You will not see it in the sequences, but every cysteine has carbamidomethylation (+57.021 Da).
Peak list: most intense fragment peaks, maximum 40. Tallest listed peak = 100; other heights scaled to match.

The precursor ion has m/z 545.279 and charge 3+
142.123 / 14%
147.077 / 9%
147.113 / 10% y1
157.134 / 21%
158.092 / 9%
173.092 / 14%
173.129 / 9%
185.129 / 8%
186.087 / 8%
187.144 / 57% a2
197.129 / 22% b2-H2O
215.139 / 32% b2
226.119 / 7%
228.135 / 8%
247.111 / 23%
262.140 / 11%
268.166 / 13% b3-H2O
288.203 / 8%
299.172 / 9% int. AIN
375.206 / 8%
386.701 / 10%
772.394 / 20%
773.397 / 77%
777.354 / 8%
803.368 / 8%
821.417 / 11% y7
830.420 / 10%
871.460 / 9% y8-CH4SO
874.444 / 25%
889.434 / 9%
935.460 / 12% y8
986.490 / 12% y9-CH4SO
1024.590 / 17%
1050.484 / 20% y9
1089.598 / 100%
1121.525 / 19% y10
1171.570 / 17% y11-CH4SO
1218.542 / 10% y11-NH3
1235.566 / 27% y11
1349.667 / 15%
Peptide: LTAINADNGEM[+15.9949]NKVK
Estimated confidence: very high
PTMs: oxidation on M11 | Theoretical neutral mass: 1632.8141 Da | Matched intensity: 38% | Backbone bonds with an ion: 7 of 14 | Protein's organism: Caenorhabditis elegans | Neutral mass: 1632.815 Da

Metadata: This one is from Caenorhabditis elegans. Recorded for this sample: strain: syp-4::ha(ie29); gfp::cosa-1(meIs8); genotype: HA-tagged SYP-4, GFP-tagged COSA-1; material: meiotic nuclei from germline; time: young adult (48 hours after L1); medium: peptone-enriched nematode growth medium with E. coli OP50; treatment: bait: anti-HA antibody (SYP-4::HA); extract: anti-HA immunoprecipitation, in-gel digestion. The enzyme used for digestion was chymotrypsin.